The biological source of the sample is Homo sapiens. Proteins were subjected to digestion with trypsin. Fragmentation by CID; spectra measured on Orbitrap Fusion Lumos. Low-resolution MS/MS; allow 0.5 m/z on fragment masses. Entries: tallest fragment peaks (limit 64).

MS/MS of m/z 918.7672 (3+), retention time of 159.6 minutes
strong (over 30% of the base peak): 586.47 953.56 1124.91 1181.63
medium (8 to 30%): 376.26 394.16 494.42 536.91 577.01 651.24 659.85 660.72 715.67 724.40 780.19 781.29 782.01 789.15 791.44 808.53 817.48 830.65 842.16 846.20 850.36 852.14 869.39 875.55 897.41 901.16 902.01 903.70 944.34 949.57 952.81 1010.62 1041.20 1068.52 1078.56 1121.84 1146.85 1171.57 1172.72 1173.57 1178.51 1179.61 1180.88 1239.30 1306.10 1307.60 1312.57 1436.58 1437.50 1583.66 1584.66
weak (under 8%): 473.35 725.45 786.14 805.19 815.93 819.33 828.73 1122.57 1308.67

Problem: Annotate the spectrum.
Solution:
y3 +DM[+15.9949]I	394.16
y7	850.36
y8 +V	949.57
y11 +GGD	1178.51
y12 +E	1307.60
y13 +E	1436.58
y14 +F	1583.66
b2 +DK[+229.1629]	473.35
b9(2+)	536.91
b10 +V	1171.57
b10(2+)	586.47
b11(2+) +F	659.85
b12(2+) +E	724.40
b13(2+) +E	789.15
b14(2+) +G	817.48
b15(2+) +G	846.20
b16(2+) +D	903.70
b17(2+) +V	952.81
b18(2+) +D	1010.62
b20(2+) +DL	1124.91
b23(2+) +LDM[+15.9949]	1312.57
b14-H2O(2+)	808.53
y12 iso1	1308.67
y14 iso1	1584.66

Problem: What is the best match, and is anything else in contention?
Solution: DK[+229.1629]PSGDTAAVFEEGGDVDDLLDM[+15.9949]I
ID confidence: 98%

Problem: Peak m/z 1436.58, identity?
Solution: The ion y13 accounts for m/z 1436.58: the last 13 residues (EEGGDVDDLLDMI), charge 1+.

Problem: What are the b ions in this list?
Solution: b2, b9, b10, b11, b12, b13, b14, b15, b16, b17, b18, b20 and b23.

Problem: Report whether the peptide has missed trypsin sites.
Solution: No missed cleavages.

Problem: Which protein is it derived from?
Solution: X-ray repair cross-complementing protein 5 (XRCC5, P13010), residues 709 to 732.